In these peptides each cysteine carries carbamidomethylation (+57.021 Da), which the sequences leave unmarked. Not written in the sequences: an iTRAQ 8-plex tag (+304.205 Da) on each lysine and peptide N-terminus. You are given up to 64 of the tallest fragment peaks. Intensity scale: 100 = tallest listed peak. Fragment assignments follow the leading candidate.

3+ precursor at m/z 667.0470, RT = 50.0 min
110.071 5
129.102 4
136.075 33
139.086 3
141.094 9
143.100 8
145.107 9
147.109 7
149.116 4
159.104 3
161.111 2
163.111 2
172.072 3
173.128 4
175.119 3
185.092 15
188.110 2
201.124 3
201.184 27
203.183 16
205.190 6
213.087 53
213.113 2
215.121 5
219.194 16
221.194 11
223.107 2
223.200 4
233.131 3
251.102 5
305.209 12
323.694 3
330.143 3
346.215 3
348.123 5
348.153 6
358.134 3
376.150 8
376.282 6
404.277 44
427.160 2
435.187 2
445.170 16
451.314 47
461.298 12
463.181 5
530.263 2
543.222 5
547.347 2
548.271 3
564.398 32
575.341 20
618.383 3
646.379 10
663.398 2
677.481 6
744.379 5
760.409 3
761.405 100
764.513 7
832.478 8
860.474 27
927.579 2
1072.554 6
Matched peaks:
| m/z | ion |
|---|---|
| 451.314 | y1 |
| 564.398 | y2 |
| 677.481 | y3 |
| 764.513 | y4 |
| 927.579 | y5 |
| 404.277 | b1 |
| 461.298 | b2 |
| 575.341 | b3 |
| 646.379 | b4 |
| 761.405 | b5 |
| 860.474 | b6 |
| 1072.554 | b8 |
| 744.379 | b5-NH3 |
| 376.282 | a1 |
| 547.347 | a3 |
| 618.383 | a4 |
| 832.478 | a6 |
| 172.072 | internal GN |
| 173.128 | internal SL-CO |
| 185.092 | internal PD-CO |
| 201.124 | internal SL |
| 213.087 | internal PD |
| 223.107 | internal YS-CO |
| 251.102 | internal YS |
| 358.134 | internal GNAD |
| 376.150 | internal PDY |
| 463.181 | internal PDYS |
| 136.075 | imm Y |
| 305.209 | cleaved tag |
Leading candidate: VGNADVPDYSLLK
Certainty: 99%
Alternatives: nothing close
PTMs: only the fixed ones | Molecular formula: C76[13C]14H147N21[15N]2O27 | Calculated monoisotopic mass: 1998.1247 Da | Cleavages seen: 11 of 12 | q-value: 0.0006 | Protein: Host cell factor 2 (Hcfc2, Q5RKG2) | Precursor neutral mass: 1998.119 Da | Order not shown by the fragments: P7-D8

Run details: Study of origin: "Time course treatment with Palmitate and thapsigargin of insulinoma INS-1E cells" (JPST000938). Source organism: Rattus rattus. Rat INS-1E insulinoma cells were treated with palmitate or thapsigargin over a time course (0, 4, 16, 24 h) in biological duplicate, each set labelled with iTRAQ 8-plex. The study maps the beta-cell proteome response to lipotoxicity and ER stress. Recorded for this sample: material: INS-1E insulinoma cells; strain: INS-1E. The peptides result from digestion with trypsin. The mass spectrometer used was LTQ Orbitrap Velos, with HCD as the fragmentation method.